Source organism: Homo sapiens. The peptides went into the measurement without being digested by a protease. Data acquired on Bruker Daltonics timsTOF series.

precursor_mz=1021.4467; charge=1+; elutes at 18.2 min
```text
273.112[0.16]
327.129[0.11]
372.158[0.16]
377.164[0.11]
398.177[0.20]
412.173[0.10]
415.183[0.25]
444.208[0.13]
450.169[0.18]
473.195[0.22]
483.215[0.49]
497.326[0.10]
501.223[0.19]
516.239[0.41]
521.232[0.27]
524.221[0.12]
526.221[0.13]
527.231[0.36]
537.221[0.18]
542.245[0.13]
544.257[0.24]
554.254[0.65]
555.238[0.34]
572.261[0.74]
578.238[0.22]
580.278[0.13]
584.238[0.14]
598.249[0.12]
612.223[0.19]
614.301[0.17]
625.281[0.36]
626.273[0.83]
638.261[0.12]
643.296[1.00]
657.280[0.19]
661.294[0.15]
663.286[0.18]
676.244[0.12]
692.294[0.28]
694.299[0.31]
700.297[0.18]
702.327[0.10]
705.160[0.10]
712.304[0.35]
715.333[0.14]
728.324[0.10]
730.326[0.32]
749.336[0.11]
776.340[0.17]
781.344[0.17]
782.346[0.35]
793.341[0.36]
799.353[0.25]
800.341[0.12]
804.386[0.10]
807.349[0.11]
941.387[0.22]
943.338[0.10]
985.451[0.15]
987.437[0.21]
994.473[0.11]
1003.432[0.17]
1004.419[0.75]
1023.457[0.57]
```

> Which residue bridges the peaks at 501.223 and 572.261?
The gap is 71.038, which matches alanine (A), residue mass 71.037.

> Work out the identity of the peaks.
- 521.232: y5
- 578.238: y6 +G
- 692.294: y7 +N
- 793.341: y8 +T
- 444.208: b4
- 501.223: b5 +G
- 572.261: b6 +A
- 643.296: b7 +A
- 730.326: b8 +S
- 483.215: b5-H2O
- 554.254: b6-H2O
- 555.238: b6-NH3
- 625.281: b7-H2O
- 626.273: b7-NH3
- 712.304: b8-H2O
- 799.353: b9-H2O
- 800.341: b9-NH3
- 702.327: a8
- 1003.432: precursor-H2O
- 1004.419: precursor-NH3
- 273.112: int(TNG)

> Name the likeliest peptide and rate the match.
EVTNGAASSW, probability 0.99

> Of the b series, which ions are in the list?
b4, b5, b6, b7 and b8.

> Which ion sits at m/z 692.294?
m/z 692.294 = y7; the last 7 residues (NGAASSW), charge 1+.

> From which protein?
Transcription factor Sp9 (SP9, P0CG40), residues 171 to 180.

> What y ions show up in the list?
y5, y6, y7 and y8.